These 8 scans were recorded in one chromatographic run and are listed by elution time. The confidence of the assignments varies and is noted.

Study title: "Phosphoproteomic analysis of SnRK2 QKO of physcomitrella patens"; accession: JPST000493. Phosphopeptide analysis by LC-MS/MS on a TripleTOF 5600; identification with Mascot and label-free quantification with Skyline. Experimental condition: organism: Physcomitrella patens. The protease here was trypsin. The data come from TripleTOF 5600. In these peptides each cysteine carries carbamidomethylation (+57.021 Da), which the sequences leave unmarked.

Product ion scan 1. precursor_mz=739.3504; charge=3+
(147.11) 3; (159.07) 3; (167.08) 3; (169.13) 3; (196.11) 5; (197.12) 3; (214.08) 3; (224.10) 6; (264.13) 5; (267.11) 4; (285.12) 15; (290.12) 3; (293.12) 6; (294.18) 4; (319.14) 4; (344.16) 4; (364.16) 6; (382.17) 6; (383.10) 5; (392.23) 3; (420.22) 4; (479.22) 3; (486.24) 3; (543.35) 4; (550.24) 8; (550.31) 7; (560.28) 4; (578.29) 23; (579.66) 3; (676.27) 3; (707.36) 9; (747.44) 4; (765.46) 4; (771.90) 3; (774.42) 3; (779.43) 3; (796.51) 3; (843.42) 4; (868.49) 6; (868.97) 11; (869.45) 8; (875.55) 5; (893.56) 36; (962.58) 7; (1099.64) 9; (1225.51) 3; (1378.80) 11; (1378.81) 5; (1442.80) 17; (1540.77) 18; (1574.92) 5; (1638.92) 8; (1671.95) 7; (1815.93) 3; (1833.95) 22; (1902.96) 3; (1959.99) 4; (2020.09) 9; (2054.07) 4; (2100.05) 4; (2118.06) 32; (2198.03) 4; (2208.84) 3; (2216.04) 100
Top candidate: ASGS[+79.9663]PPVPVM[+15.9949]HS[+79.9663]PPRPVTVK (0.95)
Elemental formula: C91H152N26O32P2S | Neutral mass: 2215.029 Da
Labelled peaks:
(147.11) 3 y1; (159.07) 3 b2; (167.08) 3 none; (169.13) 3 none; (196.11) 5 none; (197.12) 3 none; (214.08) 3 none; (224.10) 6 none; (264.13) 5 none; (267.11) 4 none; (285.12) 15 b4-H3PO4; (290.12) 3 none; (293.12) 6 none; (294.18) 4 internal PPV; (319.14) 4 none; (344.16) 4 internal PVM[+15.9949]; (364.16) 6 none; (382.17) 6 b5-H3PO4; (383.10) 5 b4; (392.23) 3 none; (420.22) 4 none; (479.22) 3 b6-H3PO4; (486.24) 3 none; (543.35) 4 y5; (550.24) 8 none; (550.31) 7 none; (560.28) 4 none; (578.29) 23 b7-H3PO4; (579.66) 3 none; (676.27) 3 b7; (707.36) 9 none; (747.44) 4 none; (765.46) 4 none; (771.90) 3 none; (774.42) 3 b9-H3PO4; (779.43) 3 none; (796.51) 3 y7; (843.42) 4 none; (868.49) 6 y16-H3PO4(2+); (868.97) 11 none; (869.45) 8 none; (875.55) 5 y8-H2O; (893.56) 36 y8; (962.58) 7 y9-H3PO4; (1099.64) 9 y10-H3PO4; (1225.51) 3 b12-H3PO4; (1378.80) 11 none; (1378.81) 5 none; (1442.80) 17 y13-H3PO4; (1540.77) 18 y13; (1574.92) 5 none; (1638.92) 8 y15-H3PO4; (1671.95) 7 none; (1815.93) 3 y16-H2O; (1833.95) 22 y16; (1902.96) 3 y17-H3PO4; (1959.99) 4 y18-H3PO4; (2020.09) 9 none; (2054.07) 4 none; (2100.05) 4 none; (2118.06) 32 none; (2198.03) 4 none; (2208.84) 3 none; (2216.04) 100 p

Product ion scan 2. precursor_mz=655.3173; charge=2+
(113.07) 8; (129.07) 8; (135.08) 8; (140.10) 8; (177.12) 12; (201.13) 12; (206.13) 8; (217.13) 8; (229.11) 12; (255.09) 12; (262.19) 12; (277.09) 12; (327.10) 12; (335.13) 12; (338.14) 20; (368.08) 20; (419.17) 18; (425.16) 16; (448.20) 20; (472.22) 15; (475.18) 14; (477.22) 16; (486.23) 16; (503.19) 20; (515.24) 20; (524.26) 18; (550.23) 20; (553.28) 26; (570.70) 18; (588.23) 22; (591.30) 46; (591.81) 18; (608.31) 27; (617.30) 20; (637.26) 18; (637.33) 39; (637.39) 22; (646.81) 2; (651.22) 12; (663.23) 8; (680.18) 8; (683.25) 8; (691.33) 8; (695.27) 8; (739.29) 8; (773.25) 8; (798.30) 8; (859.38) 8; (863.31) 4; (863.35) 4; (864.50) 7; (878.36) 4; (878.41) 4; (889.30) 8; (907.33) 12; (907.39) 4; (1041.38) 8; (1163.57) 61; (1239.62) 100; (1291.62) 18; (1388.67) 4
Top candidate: not identified
Neutral mass: 1308.620 Da

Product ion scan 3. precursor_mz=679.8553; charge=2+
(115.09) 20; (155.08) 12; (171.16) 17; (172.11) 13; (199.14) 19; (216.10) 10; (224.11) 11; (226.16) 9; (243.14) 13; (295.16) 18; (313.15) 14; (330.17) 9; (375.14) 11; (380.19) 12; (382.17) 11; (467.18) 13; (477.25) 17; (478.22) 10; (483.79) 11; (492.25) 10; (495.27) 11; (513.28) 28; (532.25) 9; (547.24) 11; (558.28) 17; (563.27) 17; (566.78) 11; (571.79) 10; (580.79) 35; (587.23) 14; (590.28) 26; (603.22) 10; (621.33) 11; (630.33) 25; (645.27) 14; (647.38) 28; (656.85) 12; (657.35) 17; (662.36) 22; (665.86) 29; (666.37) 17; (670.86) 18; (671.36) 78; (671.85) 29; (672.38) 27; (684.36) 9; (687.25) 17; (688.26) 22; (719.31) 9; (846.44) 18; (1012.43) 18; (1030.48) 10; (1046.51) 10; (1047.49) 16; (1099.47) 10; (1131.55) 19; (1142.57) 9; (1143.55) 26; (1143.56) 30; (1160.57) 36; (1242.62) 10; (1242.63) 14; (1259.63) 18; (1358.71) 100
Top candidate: not identified
Neutral mass: 1357.696 Da

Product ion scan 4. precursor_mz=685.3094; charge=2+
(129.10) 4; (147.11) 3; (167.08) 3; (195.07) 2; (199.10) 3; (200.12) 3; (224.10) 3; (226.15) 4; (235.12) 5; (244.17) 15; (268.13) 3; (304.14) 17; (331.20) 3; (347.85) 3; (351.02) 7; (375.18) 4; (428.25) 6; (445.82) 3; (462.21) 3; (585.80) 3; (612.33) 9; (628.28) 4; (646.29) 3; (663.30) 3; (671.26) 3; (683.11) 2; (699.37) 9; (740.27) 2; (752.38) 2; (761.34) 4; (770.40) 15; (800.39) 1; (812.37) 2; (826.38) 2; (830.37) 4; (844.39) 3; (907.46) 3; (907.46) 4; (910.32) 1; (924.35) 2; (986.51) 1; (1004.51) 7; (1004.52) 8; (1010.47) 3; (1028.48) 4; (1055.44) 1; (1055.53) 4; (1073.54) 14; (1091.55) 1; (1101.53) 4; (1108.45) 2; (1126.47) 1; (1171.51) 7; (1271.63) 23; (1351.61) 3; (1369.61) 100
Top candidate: TPS[+79.9663]PHASPSPSPK (0.99)
Elemental formula: C56H89N16O22P | Neutral mass: 1368.604 Da
Labelled peaks:
(129.10) 4 none; (147.11) 3 y1; (167.08) 3 none; (195.07) 2 none; (199.10) 3 b2; (200.12) 3 none; (224.10) 3 none; (226.15) 4 y2-H2O; (235.12) 5 none; (244.17) 15 y2; (268.13) 3 b3-H3PO4; (304.14) 17 none; (331.20) 3 y3; (347.85) 3 none; (351.02) 7 none; (375.18) 4 none; (428.25) 6 y4; (445.82) 3 none; (462.21) 3 none; (585.80) 3 y12-H3PO4(2+); (612.33) 9 y6; (628.28) 4 none; (646.29) 3 none; (663.30) 3 none; (671.26) 3 b6; (683.11) 2 none; (699.37) 9 y7; (740.27) 2 b7-H2O; (752.38) 2 y8-H2O; (761.34) 4 none; (770.40) 15 y8; (800.39) 1 none; (812.37) 2 none; (826.38) 2 none; (830.37) 4 none; (844.39) 3 b9-H3PO4; (907.46) 3 none; (907.46) 4 y9; (910.32) 1 none; (924.35) 2 b9-H2O; (986.51) 1 y10-H2O; (1004.51) 7 none; (1004.52) 8 y10; (1010.47) 3 none; (1028.48) 4 b11-H3PO4; (1055.44) 1 none; (1055.53) 4 none; (1073.54) 14 y11-H3PO4; (1091.55) 1 none; (1101.53) 4 none; (1108.45) 2 b11-H2O; (1126.47) 1 b11; (1171.51) 7 y11; (1271.63) 23 none; (1351.61) 3 none; (1369.61) 100 p

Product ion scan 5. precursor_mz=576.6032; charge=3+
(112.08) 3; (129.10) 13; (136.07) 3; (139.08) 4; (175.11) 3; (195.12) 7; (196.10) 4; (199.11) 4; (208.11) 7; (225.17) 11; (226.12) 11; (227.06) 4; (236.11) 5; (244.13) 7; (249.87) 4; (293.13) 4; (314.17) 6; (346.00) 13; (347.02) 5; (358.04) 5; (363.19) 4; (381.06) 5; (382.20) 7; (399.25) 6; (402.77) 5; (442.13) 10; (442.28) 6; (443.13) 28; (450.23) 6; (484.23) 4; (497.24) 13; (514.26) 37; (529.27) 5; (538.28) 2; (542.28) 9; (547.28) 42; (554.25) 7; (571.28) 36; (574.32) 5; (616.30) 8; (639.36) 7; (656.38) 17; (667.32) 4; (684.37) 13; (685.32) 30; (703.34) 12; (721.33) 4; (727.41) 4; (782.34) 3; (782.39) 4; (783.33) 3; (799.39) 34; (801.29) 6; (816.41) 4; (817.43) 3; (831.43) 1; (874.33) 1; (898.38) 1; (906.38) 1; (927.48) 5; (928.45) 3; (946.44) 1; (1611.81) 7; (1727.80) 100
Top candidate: RLEDGIDKSS[+79.9663]PSTSR (0.95); or RLEDGIDKS[+79.9663]SPSTSR (0.05)
The doubt is over which residue is modified.
Elemental formula: C66H115N22O30P | Neutral mass: 1726.788 Da
Labelled peaks under the best match:
(112.08) 3 none; (129.10) 13 none; (136.07) 3 none; (139.08) 4 none; (175.11) 3 none; (195.12) 7 none; (196.10) 4 none; (199.11) 4 none; (208.11) 7 none; (225.17) 11 none; (226.12) 11 none; (227.06) 4 none; (236.11) 5 none; (244.13) 7 none; (249.87) 4 none; (293.13) 4 none; (314.17) 6 none; (346.00) 13 none; (347.02) 5 none; (358.04) 5 none; (363.19) 4 y3; (381.06) 5 none; (382.20) 7 b3-NH3; (399.25) 6 none; (402.77) 5 none; (442.13) 10 none; (442.28) 6 none; (443.13) 28 none; (450.23) 6 y4; (484.23) 4 none; (497.24) 13 b4-NH3; (514.26) 37 b4; (529.27) 5 y5-H2O; (538.28) 2 none; (542.28) 9 b10-H3PO4(2+); (547.28) 42 y5; (554.25) 7 b5-NH3; (571.28) 36 b5; (574.32) 5 none; (616.30) 8 y6-H3PO4; (639.36) 7 none; (656.38) 17 none; (667.32) 4 none; (684.37) 13 b6; (685.32) 30 none; (703.34) 12 y7-H3PO4; (721.33) 4 none; (727.41) 4 none; (782.34) 3 none; (782.39) 4 none; (783.33) 3 none; (799.39) 34 b7; (801.29) 6 none; (816.41) 4 none; (817.43) 3 none; (831.43) 1 y8-H3PO4; (874.33) 1 none; (898.38) 1 none; (906.38) 1 none; (927.48) 5 b8; (928.45) 3 none; (946.44) 1 y9-H3PO4; (1611.81) 7 none; (1727.80) 100 p

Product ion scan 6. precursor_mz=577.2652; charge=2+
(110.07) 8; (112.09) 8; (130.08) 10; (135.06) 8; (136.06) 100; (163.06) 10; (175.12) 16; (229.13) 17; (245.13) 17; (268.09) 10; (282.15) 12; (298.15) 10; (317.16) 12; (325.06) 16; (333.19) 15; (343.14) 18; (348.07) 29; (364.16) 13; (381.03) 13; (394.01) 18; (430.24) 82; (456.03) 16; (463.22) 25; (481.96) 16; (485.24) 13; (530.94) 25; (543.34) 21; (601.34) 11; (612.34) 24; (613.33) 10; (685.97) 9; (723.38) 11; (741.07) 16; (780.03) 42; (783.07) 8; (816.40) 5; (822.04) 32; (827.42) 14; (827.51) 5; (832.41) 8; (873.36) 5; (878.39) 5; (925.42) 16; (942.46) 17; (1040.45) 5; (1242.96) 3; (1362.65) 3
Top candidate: LDSQS[+79.9663]LPASR (0.95)
Elemental formula: C44H77N14O20P | Neutral mass: 1152.516 Da
Labelled peaks:
(110.07) 8 none; (112.09) 8 none; (130.08) 10 none; (135.06) 8 none; (136.06) 100 none; (163.06) 10 none; (175.12) 16 y1; (229.13) 17 none; (245.13) 17 y2-NH3; (268.09) 10 none; (282.15) 12 none; (298.15) 10 none; (317.16) 12 none; (325.06) 16 none; (333.19) 15 y3; (343.14) 18 none; (348.07) 29 none; (364.16) 13 none; (381.03) 13 none; (394.01) 18 none; (430.24) 82 y4; (456.03) 16 none; (463.22) 25 y8(2+); (481.96) 16 none; (485.24) 13 none; (530.94) 25 none; (543.34) 21 y5; (601.34) 11 none; (612.34) 24 y6-H3PO4; (613.33) 10 none; (685.97) 9 none; (723.38) 11 b7-H3PO4; (741.07) 16 none; (780.03) 42 none; (783.07) 8 none; (816.40) 5 none; (822.04) 32 none; (827.42) 14 none; (827.51) 5 none; (832.41) 8 none; (873.36) 5 none; (878.39) 5 none; (925.42) 16 y8; (942.46) 17 y9-H3PO4; (1040.45) 5 y9; (1242.96) 3 none; (1362.65) 3 none

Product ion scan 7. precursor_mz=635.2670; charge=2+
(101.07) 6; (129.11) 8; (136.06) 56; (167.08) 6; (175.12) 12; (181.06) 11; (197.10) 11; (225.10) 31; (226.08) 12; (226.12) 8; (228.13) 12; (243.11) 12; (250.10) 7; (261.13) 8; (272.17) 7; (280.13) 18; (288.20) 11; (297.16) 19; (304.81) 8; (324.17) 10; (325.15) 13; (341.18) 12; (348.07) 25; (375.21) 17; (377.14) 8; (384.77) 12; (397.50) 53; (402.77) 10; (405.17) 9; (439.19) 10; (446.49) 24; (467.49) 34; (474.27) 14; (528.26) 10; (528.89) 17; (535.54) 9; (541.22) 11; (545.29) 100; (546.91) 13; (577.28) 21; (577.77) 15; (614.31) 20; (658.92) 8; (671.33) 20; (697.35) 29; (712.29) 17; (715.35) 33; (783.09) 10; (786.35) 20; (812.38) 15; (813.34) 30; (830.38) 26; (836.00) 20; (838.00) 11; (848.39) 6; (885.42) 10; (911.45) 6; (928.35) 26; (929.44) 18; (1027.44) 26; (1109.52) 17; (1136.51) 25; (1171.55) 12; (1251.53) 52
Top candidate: QNVDTS[+79.9663]PCLR (0.99)
Elemental formula: C47H81N16O21PS | Neutral mass: 1268.519 Da
Labelled peaks:
(101.07) 6 none; (129.11) 8 Imm-R; (136.06) 56 none; (167.08) 6 none; (175.12) 12 y1; (181.06) 11 none; (197.10) 11 none; (225.10) 31 b2-H2O; (226.08) 12 b2-NH3; (226.12) 8 none; (228.13) 12 none; (243.11) 12 b2; (250.10) 7 none; (261.13) 8 none; (272.17) 7 none; (280.13) 18 none; (288.20) 11 y2; (297.16) 19 none; (304.81) 8 none; (324.17) 10 b3-H2O; (325.15) 13 b3-NH3; (341.18) 12 none; (348.07) 25 none; (375.21) 17 none; (377.14) 8 none; (384.77) 12 none; (397.50) 53 none; (402.77) 10 none; (405.17) 9 none; (439.19) 10 b4-H2O; (446.49) 24 none; (467.49) 34 none; (474.27) 14 none; (528.26) 10 y4-NH3; (528.89) 17 none; (535.54) 9 none; (541.22) 11 b5-NH3; (545.29) 100 y4; (546.91) 13 none; (577.28) 21 none; (577.77) 15 none; (614.31) 20 y5-H3PO4; (658.92) 8 none; (671.33) 20 none; (697.35) 29 none; (712.29) 17 y5; (715.35) 33 y6-H3PO4; (783.09) 10 none; (786.35) 20 none; (812.38) 15 none; (813.34) 30 y6; (830.38) 26 y7-H3PO4; (836.00) 20 none; (838.00) 11 none; (848.39) 6 none; (885.42) 10 none; (911.45) 6 none; (928.35) 26 y7; (929.44) 18 y8-H3PO4; (1027.44) 26 y8; (1109.52) 17 none; (1136.51) 25 none; (1171.55) 12 none; (1251.53) 52 none

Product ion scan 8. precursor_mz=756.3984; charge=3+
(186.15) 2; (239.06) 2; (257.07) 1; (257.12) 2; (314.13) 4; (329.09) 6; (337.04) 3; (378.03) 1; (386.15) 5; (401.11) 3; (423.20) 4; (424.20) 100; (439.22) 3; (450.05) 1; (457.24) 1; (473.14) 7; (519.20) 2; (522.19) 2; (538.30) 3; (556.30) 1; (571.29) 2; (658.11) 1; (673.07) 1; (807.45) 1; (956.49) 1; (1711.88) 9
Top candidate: AGQVTVPPPSAPAAATKPSS[+79.9663]PKK (0.40); or AGQVTVPPPSAPAAATKPS[+79.9663]SPKK (0.10); or AGQVTVPPPSAPAAAT[+79.9663]KPSSPKK (0.05); or something else (0.45)
The doubt is over which residue is modified.
Neutral mass: 2266.173 Da
Labelled peaks under the best match:
(186.15) 2 none; (239.06) 2 none; (257.07) 1 none; (257.12) 2 b3; (314.13) 4 none; (329.09) 6 none; (337.04) 3 none; (378.03) 1 none; (386.15) 5 none; (401.11) 3 none; (423.20) 4 none; (424.20) 100 none; (439.22) 3 b5-H2O; (450.05) 1 none; (457.24) 1 b5; (473.14) 7 none; (519.20) 2 none; (522.19) 2 none; (538.30) 3 b6-H2O; (556.30) 1 b6; (571.29) 2 none; (658.11) 1 none; (673.07) 1 none; (807.45) 1 y17-H3PO4(2+); (956.49) 1 y19(2+); (1711.88) 9 y17